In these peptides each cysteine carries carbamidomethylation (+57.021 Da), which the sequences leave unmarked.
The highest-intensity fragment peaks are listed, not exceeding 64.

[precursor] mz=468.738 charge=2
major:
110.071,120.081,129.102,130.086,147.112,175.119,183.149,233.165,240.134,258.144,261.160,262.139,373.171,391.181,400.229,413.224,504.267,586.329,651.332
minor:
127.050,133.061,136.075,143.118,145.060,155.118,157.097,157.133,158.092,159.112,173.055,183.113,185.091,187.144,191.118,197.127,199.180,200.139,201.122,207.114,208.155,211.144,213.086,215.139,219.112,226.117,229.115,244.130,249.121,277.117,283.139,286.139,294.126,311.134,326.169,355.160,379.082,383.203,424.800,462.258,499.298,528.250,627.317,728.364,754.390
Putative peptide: DGIFIEDK
Chance of being right: 0.99
Alternative assignments: -
Elemental formula: C42H65N9O15; Theoretical neutral mass: 935.4600 Da; Intensity explained: 52%; Order taken from the database: D1-G2
Matched peaks: 147.112 y1, 262.139 y2, 391.181 y3, 504.267 y4, 651.332 y5, 326.169 y5++, 173.055 b2, 286.139 b3, 129.102 y1-H2O, 130.086 y1-NH3, 244.130 y2-H2O, 373.171 y3-H2O, 145.060 a2, 258.144 a3, 233.165 internal IF-CO, 261.160 internal IF, 120.081 imm. F

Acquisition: For digestion, trypsin was used. Spectra were recorded on Q Exactive using HCD fragmentation.